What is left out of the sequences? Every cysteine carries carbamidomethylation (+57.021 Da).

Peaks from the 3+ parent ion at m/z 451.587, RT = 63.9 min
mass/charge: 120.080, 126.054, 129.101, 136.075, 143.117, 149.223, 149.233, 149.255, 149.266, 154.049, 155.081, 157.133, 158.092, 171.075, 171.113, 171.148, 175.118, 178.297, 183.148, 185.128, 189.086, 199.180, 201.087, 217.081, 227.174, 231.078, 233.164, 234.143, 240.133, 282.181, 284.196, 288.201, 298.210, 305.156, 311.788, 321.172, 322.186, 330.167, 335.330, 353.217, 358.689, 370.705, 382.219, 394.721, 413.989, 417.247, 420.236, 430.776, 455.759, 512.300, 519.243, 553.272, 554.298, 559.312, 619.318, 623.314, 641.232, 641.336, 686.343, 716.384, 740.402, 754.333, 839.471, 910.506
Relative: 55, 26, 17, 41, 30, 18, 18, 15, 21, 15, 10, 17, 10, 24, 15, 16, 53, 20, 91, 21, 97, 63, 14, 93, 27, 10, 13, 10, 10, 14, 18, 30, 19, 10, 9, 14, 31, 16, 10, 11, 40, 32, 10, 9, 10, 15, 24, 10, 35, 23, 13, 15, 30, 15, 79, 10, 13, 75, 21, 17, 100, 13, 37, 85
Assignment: SELIAVVSHELR
Reliability: high, 99%
Modified residues: none; Formula: C59H101N17O19; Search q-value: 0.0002; Protein match: histidine kinase (MMP1303, Q6LXP6); Location: 414-425; Species: Methanococcus maripaludis; Order not shown by the fragments: S1-E2
Peak annotations:
  175.118 y1 +R
  288.201 y2 +L
  417.247 y3 +E
  554.298 y4 +H
  641.336 y5 +S
  321.172 y5 2+
  740.402 y6 +V
  370.705 y6 2+
  839.471 y7 +V
  420.236 y7 2+
  910.506 y8 +A
  455.759 y8 2+
  512.300 y9 2+ +I
  217.081 b2 +SE
  330.167 b3 +L
  158.092 y1-NH3
  623.314 y5-H2O
  189.086 a2
  143.117 int(AV-CO)
  157.133 int(IA-CO)
  171.113 int(AV)
  185.128 int(IA)
  199.180 int(LI-CO)
  227.174 int(LI)
  284.196 int(IAV)
  298.210 int(LIA)

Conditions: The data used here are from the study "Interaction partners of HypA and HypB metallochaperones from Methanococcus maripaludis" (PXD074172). The sample was obtained from Methanococcus maripaludis. Sample details: material: Strep-Tactin affinity-purified protein complexes. The proteins were cleaved with trypsin. What were the spectra measured on? Orbitrap Fusion Lumos.